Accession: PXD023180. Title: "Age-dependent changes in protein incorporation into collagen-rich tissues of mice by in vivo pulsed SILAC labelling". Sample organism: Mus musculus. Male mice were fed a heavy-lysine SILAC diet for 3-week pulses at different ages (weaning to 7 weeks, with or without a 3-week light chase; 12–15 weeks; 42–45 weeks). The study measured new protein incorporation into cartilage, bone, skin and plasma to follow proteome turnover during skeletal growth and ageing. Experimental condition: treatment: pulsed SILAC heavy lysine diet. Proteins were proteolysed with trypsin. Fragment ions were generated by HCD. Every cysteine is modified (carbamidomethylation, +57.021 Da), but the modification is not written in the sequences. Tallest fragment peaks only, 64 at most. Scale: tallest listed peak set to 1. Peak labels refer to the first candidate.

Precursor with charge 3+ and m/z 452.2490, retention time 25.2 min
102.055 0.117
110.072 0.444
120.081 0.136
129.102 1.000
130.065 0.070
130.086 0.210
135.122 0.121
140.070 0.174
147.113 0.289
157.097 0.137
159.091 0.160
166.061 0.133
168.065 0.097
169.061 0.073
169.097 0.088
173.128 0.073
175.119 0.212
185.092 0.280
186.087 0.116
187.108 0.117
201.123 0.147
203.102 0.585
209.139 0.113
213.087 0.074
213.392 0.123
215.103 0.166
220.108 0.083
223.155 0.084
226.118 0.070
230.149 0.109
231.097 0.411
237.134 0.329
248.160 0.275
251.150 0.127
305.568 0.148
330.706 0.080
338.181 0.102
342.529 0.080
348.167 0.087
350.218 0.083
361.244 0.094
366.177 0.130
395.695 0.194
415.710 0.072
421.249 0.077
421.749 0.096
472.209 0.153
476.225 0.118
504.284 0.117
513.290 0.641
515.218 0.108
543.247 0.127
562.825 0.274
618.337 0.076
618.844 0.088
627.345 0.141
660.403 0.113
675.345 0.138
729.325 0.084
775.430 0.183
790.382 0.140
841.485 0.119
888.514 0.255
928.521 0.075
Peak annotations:
- 102.055: E immonium
- 110.072: H immonium
- 129.102: y1-H2O
- 130.086: y1-NH3
- 147.113: y1
- 203.102: a2
- 209.139: int. VH-CO
- 213.087: b2-H2O
- 223.155: int. HL-CO
- 230.149: y2-H2O
- 231.097: b2
- 237.134: int. VH
- 248.160: y2
- 251.150: int. HL
- 330.706: y6++
- 342.529: y9+++
- 348.167: int. EVH-H2O
- 350.218: int. VHL
- 361.244: y3
- 366.177: int. EVH
- 504.284: y9-H2O++
- 513.290: y9++
- 562.825: y10++
- 618.337: y11-H2O++
- 618.844: y11-H2O++ iso1
- 627.345: y11++
- 660.403: y6
- 775.430: y7
- 888.514: y8
Proposed peptide: TEVHLDGNKITK
Probability: 99%
Mods: none
Elemental formula: C58H99N17O20
Monoisotopic mass: 1353.7252 Da
Precursor mass error: -0.0 ppm
Share of listed intensity explained: 60%
Protein match: Decorin (Dcn, P28654)
Residues: 219-230
Cleavage: one end was not made by the enzyme
Order taken from the database: G7-K9